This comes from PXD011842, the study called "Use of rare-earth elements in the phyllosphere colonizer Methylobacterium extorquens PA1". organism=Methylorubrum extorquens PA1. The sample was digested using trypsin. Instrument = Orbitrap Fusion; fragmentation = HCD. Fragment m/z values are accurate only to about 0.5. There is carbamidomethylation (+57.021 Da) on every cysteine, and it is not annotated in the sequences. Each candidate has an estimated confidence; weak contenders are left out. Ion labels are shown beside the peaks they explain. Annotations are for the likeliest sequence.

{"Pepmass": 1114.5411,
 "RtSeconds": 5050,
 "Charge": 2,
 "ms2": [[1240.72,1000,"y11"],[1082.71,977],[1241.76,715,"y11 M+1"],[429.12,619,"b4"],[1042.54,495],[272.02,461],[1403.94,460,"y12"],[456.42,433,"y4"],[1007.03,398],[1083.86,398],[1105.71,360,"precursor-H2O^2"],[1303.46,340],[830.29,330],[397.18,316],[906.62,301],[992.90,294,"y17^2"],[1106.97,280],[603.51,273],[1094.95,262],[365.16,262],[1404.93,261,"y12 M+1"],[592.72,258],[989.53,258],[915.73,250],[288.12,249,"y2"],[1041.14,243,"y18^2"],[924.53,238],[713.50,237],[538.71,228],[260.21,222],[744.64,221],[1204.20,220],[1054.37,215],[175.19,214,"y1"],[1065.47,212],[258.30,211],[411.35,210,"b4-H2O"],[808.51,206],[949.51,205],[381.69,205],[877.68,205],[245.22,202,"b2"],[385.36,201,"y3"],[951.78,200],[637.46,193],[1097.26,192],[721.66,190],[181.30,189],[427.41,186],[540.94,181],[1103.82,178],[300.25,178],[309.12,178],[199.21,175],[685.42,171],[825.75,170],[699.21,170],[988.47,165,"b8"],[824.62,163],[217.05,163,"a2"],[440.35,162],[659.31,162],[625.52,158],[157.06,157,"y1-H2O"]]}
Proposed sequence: M[Oxidation]PPSPWLYPEDQISDAPLR [99%]
Modified residues: oxidation on M1 | Elemental formula: C101H150N24O31S | Theoretical neutral mass: 2227.0620 Da | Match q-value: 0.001 | Protein's organism: Methylorubrum extorquens | Observed mass: 2227.068 Da